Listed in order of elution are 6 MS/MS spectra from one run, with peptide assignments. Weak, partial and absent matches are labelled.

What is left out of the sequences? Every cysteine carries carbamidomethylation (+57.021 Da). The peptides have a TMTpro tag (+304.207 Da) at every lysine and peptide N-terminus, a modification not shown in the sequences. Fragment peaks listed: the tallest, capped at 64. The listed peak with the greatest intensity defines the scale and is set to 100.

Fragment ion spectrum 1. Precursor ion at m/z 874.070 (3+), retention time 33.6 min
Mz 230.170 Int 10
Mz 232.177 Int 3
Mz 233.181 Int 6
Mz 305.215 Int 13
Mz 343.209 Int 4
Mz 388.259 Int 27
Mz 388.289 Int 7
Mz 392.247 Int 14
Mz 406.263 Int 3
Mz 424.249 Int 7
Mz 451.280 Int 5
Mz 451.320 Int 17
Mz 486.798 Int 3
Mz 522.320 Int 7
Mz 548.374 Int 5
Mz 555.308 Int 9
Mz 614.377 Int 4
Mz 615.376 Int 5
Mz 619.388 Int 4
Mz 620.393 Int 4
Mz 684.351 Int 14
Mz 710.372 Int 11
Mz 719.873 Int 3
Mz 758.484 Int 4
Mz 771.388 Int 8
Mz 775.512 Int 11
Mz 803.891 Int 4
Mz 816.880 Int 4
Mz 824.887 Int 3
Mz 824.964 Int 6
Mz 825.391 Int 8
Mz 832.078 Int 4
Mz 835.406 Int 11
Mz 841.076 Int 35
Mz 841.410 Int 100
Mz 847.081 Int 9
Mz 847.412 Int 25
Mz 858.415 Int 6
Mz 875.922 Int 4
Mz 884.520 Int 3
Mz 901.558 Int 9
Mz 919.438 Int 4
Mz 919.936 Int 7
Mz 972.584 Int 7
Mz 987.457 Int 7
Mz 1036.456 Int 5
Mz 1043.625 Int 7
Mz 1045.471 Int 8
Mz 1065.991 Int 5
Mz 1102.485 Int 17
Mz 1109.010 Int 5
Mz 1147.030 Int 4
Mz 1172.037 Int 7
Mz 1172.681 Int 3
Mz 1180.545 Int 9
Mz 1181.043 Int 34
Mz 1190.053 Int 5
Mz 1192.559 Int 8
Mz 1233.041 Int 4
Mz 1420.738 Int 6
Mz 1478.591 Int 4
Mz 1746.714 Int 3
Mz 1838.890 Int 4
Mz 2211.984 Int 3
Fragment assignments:
305.215 whole tag
388.259 y(4)++
392.247 b(1)
451.280 y(6)-H3PO4++
451.320 y(1)
486.798 y(7)-H3PO4++
522.320 y(8)-H3PO4++
555.308 b(2)
684.351 b(3)
710.372 y(11)-H3PO4++
758.484 y(4)-NH3
771.388 b(4)
775.512 y(4)
816.880 y(12)++
841.076 p-H3PO4+++
841.410 p-H3PO4+++ iso1
858.415 b(5)
875.922 y(14)-H3PO4++
901.558 y(6)-H3PO4
919.438 y(15)-H3PO4++
919.936 y(15)-H3PO4++ iso1
972.584 y(7)-H3PO4
987.457 b(6)
1043.625 y(8)-H3PO4
1102.485 b(7)
1172.681 y(9)-H3PO4
1478.591 b(10)
1746.714 b(14)-H3PO4
Top candidate: SYESSEDCSEAAGS[Phospho]PARK isolated at M+1
Est. probability: 99%

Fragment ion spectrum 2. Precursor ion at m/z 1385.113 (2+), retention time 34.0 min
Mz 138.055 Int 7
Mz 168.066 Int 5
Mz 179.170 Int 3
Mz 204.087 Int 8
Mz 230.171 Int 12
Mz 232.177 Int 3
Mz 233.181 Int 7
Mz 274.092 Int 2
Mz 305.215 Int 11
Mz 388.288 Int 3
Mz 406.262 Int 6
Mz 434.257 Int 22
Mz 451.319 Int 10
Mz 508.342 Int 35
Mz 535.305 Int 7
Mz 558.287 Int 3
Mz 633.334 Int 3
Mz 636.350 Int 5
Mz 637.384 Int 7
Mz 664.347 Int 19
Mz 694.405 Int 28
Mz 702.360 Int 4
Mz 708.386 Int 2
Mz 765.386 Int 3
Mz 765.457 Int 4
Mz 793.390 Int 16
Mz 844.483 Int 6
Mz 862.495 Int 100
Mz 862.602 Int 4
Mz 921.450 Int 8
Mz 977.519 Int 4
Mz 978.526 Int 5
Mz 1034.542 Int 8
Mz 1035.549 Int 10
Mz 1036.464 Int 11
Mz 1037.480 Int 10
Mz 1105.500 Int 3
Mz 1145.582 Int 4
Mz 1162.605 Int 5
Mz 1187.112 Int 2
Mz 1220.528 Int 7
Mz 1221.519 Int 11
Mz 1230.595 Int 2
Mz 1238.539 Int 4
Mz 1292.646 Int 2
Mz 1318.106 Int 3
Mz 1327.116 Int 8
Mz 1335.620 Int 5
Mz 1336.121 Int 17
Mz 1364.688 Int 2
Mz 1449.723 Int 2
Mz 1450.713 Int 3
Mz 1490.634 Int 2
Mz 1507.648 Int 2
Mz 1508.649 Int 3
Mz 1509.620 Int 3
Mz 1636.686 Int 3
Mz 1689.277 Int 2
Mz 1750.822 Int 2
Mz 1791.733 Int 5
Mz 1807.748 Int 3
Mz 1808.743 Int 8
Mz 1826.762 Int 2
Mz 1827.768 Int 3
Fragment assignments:
305.215 whole tag
406.262 a(1)
434.257 b(1)
451.319 y(1)
508.342 y(2)
535.305 b(2)
636.350 a(3)
637.384 y(3)
664.347 b(3)
694.405 y(4)
793.390 b(4)
844.483 y(6)-H2O
862.495 y(6)
921.450 b(5)
977.519 y(7)
978.526 y(7) iso1
1034.542 y(8)
1035.549 y(8) iso1
1105.500 b(7)-H2O
1145.582 y(9)-NH3
1162.605 y(9)
1220.528 b(8)-H2O
1238.539 b(8)
1507.648 b(11)-H3PO4
1508.649 b(11)-H3PO4 iso1
1807.748 b(14)-H3PO4
1808.743 b(14)-H3PO4 iso1
Top candidate: ETEEQDSDS[Phospho]AEQGDPAGEGK isolated at M+2
Est. probability: 60%
Close rivals: ETEEQDS[Phospho]DSAEQGDPAGEGK isolated at M+2 (prob. 40%)
Positional isomers that this scan does not fully resolve.

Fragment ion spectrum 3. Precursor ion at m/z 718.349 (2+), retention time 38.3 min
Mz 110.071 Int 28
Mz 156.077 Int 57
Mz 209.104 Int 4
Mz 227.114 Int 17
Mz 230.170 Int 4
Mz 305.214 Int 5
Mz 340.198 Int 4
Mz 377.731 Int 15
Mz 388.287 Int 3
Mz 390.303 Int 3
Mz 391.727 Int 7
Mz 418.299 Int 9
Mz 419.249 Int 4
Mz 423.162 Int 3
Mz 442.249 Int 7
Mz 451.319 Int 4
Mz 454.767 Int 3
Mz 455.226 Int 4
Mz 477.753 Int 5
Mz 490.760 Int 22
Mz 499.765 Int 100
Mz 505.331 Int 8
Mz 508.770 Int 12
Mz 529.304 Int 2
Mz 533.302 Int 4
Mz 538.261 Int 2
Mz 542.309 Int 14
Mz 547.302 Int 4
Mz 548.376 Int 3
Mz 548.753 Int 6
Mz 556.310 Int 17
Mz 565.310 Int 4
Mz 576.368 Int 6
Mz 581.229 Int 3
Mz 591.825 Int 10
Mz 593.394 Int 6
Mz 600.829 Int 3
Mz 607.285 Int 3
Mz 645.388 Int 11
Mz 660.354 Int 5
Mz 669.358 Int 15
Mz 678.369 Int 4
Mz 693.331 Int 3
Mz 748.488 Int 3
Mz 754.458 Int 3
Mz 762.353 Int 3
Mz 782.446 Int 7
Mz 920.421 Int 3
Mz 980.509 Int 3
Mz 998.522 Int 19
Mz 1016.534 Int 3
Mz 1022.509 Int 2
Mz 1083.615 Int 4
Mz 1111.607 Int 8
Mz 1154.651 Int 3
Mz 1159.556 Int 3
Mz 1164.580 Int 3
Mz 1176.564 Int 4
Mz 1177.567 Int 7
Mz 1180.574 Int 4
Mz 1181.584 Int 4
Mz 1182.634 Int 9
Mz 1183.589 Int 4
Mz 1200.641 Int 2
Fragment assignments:
110.071 imm(H)
156.077 y(1)
209.104 y(2)-H2O
227.114 y(2)
305.214 whole tag
340.198 y(3)
390.303 a(1)
391.727 b(5)-H3PO4++
418.299 b(1)
442.249 b(6)-H3PO4++
455.226 y(4)
499.765 b(7)-H3PO4++
505.331 b(2)
538.261 y(5)-H2O
548.376 a(3)
548.753 b(7)++
556.310 b(8)-H3PO4++
576.368 b(3)
591.825 b(9)-H3PO4++
645.388 b(4)-H3PO4
669.358 p-H3PO4++
693.331 y(6)
762.353 y(7)-H3PO4
782.446 b(5)-H3PO4
920.421 y(9)-H3PO4
998.522 b(7)-H3PO4
1111.607 b(8)-H3PO4
1182.634 b(9)-H3PO4
Top candidate: LSAS[Phospho]HTDLAH
Est. probability: 99%

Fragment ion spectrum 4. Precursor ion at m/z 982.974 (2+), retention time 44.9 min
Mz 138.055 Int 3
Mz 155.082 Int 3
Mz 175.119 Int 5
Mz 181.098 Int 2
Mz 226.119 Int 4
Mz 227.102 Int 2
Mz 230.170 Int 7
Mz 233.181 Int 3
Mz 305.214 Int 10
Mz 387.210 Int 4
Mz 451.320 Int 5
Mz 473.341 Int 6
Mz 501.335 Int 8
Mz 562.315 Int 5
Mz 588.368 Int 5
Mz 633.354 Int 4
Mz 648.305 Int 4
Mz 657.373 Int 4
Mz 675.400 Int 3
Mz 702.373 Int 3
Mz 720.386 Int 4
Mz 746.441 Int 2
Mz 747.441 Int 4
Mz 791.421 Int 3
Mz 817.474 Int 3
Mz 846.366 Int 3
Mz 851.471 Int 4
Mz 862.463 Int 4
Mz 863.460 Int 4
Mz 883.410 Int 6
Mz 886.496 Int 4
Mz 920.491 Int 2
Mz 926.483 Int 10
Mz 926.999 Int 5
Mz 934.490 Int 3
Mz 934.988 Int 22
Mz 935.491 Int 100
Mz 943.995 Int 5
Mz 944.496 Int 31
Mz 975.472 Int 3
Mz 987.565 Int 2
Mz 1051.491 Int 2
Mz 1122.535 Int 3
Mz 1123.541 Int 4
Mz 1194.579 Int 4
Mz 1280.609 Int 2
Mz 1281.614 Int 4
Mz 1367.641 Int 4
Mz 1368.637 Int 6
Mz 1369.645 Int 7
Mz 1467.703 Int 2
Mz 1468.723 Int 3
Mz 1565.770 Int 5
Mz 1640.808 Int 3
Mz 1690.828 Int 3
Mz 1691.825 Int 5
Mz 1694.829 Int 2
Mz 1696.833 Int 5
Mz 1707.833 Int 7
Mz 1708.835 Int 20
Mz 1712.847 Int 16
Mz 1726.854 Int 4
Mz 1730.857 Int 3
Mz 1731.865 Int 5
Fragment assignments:
175.119 y(1)
305.214 whole tag
473.341 a(2)
501.335 b(2)
588.368 b(3)
648.305 y(8)
675.400 b(4)
746.441 b(5)
817.474 b(6)
886.496 b(7)-H3PO4
Top candidate: PVSSAAS[Phospho]VYAGAGGSGSR
Est. probability: 85%
Close rivals: anything else (prob. 15%)

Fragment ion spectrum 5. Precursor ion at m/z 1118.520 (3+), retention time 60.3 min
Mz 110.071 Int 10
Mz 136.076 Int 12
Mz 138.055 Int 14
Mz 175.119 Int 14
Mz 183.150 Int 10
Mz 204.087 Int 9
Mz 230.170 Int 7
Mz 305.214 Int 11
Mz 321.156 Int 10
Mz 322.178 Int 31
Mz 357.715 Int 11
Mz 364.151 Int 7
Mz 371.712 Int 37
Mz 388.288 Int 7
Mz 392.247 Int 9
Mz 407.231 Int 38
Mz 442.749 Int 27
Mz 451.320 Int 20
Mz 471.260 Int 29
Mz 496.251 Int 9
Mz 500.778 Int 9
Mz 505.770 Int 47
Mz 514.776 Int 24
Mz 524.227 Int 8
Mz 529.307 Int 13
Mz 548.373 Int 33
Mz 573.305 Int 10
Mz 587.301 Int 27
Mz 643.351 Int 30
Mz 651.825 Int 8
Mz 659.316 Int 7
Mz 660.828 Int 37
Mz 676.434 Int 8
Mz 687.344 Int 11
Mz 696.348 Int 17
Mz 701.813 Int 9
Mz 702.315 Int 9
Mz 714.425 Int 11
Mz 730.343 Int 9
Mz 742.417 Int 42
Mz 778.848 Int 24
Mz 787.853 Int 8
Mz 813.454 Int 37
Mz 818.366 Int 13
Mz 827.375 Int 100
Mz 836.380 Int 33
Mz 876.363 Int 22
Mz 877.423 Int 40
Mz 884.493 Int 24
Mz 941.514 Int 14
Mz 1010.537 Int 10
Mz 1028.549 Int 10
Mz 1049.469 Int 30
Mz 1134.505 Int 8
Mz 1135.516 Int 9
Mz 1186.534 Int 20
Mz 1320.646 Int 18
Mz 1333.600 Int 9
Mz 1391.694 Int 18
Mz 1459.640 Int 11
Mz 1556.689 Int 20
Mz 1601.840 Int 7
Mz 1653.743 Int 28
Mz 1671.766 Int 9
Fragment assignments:
110.071 imm(H)
136.076 imm(Y)
175.119 y(1)
305.214 whole tag
321.156 y(2)-NH3
322.178 b(3)++
364.151 int. YEA
371.712 b(4)++
392.247 b(1)
407.231 b(5)++
442.749 b(6)++
471.260 b(7)++
496.251 y(4)
505.770 b(8)-H2O++
514.776 b(8)++
529.307 b(2)
587.301 b(9)-H2O++
643.351 b(3)
651.825 b(10)-H2O++
659.316 y(5)
660.828 b(10)++
687.344 b(11)-H2O++
696.348 b(11)++
701.813 y(12)-H3PO4++
702.315 y(12)-H3PO4++ iso1
714.425 a(4)
742.417 b(4)
778.848 y(14)-H3PO4++
813.454 b(5)
827.375 y(15)-H3PO4++
876.363 y(15)++
877.423 y(7)
884.493 b(6)
941.514 b(7)
1010.537 b(8)-H2O
1028.549 b(8)
1049.469 y(9)
1186.534 y(10)
1320.646 b(10)
1333.600 y(11)
1391.694 b(11)
1459.640 y(13)-H3PO4
1556.689 y(14)-H3PO4
1601.840 b(13)
1653.743 y(15)-H3PO4
Top candidate: SHNVAAGSYEAPLPPGS[Phospho]FHGDFAYGTYR isolated at M+1
Est. probability: 99%

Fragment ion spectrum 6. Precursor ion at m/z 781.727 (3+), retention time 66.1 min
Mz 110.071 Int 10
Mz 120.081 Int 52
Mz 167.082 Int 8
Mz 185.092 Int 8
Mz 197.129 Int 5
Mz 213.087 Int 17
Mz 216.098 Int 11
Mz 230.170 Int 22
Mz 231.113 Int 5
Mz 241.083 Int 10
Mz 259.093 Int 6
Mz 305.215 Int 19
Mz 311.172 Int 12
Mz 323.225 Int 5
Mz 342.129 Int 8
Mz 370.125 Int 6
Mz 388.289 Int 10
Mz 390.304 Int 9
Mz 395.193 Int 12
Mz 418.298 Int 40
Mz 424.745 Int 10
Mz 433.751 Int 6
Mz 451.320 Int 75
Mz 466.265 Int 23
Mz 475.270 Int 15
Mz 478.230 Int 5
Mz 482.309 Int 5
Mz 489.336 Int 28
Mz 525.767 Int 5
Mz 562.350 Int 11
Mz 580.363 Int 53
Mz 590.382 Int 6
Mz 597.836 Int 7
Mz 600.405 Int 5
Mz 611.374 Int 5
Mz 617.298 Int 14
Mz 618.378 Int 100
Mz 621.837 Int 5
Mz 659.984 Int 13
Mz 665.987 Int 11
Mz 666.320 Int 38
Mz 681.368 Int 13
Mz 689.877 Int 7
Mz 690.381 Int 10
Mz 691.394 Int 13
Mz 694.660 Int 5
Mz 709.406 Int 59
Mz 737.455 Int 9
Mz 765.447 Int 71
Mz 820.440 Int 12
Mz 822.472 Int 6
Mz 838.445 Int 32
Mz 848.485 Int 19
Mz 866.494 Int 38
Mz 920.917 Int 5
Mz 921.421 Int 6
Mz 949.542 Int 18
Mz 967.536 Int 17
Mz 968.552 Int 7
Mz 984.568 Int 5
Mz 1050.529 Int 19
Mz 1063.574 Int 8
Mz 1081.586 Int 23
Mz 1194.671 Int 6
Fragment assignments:
120.081 imm(F)
216.098 int. TN
241.083 int. EE-H2O
259.093 int. EE
305.215 whole tag
390.304 a(1)
418.298 b(1)
451.320 y(1)
489.336 b(2)
525.767 y(6)-H3PO4++
562.350 y(2)-H2O
580.363 y(2)
590.382 a(3)
618.378 b(3)
691.394 y(3)-H2O
709.406 y(3)
737.455 a(4)
765.447 b(4)
820.440 y(4)-H2O
838.445 y(4)
848.485 b(5)-H2O
866.494 b(5)
967.536 b(6)
1050.529 y(6)-H3PO4
1063.574 b(7)-H2O
1081.586 b(7)
1194.671 b(8)
Top candidate: IAEFTTNLT[Phospho]EEEEK isolated at M+1
Est. probability: 99%

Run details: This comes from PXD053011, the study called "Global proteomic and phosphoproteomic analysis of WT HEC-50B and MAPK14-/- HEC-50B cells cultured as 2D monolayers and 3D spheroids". The sample originates from Homo sapiens. Recorded for this sample: strain: HEC-50B; material: cells; time: 12 days culture; extract: phosphopeptides (Fe-NTA enrichment); mixed conditions: wild type and MAPK14 knockout, 2D monolayer and 3D spheroid; fraction: 1. The protease used was trypsin. Data were collected with HCD fragmentation on Orbitrap Exploris 480.